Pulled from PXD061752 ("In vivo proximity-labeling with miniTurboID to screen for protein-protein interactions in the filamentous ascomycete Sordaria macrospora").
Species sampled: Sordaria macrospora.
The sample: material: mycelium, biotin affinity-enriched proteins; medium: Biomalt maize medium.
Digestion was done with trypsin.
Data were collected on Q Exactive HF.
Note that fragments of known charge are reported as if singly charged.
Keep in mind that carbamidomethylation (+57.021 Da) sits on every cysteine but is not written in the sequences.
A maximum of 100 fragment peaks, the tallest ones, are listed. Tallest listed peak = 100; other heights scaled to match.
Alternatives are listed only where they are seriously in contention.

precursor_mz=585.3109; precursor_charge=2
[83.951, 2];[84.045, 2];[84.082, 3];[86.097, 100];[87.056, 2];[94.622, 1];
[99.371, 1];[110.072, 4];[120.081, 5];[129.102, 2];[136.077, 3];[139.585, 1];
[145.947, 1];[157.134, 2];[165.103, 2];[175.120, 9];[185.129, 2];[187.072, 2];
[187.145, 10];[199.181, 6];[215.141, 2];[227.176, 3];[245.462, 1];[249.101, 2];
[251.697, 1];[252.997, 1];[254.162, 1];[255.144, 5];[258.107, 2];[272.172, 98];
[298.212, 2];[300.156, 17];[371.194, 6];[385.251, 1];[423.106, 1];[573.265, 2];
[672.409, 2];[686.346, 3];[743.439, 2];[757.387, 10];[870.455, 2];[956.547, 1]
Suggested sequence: ADIIALDADPR (high, 99%)
Molecular formula: C50H84N14O18 | Share of listed intensity explained: 82% | Bonds covered: 7 of 10 | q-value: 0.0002 | Source protein: Amidohydrolase-related domain-containing protein (SMACR_05765, A0A8S8ZPP5) | Position in protein: 423-433 | Taxon: Sordaria macrospora | Observed mass: 1168.607 Da | Residues whose order the peaks leave open: A1-D2, D7-D9
Peak identities:
175.120  y1
272.172  y2
573.265  y5
686.346  y6
757.387  y7
187.072  b2
300.156  b3
254.162  y2-H2O
255.144  y2-NH3
157.134  int IA-CO
185.129  int IA
199.181  int II-CO
227.176  int II
298.212  int IIA
371.194  int ALDA
86.097  immonium L/I